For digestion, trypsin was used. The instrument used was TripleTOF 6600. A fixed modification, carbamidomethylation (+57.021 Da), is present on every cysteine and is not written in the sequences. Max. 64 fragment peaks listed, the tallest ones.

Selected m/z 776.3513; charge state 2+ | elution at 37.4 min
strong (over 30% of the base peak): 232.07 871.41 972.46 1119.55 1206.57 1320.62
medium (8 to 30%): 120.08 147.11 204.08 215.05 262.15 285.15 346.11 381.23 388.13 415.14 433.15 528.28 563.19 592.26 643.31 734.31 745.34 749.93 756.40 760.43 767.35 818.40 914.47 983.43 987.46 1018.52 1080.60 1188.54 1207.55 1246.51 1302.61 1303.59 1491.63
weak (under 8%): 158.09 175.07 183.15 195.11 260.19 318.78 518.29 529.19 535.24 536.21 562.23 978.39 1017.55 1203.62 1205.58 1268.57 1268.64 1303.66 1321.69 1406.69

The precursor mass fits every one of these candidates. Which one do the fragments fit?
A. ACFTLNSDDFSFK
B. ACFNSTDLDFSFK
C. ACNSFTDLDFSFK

Which one? C, ACNSFTDLDFSFK. Ion types: b and y; matched: 5 for A, 8 for B and 12 for C.

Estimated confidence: high
Fragment matches:
- y11, 1320.62
- y8, 972.46
- y9, 1119.55
- y10, 1206.57
- b2, 232.07
- y7, 871.41
- y4, 528.28
- parent-H2O^2+, 767.35
- b4, 433.15
- y6, 756.40
- y1, 147.11
- b3, 346.11
- y5, 643.31
- F immonium, 120.08
- a2, 204.08
- b4-H2O, 415.14
- b5-NH3, 563.19
- y10-H2O, 1188.54
- y11-H2O, 1302.61
- y11-NH3, 1303.59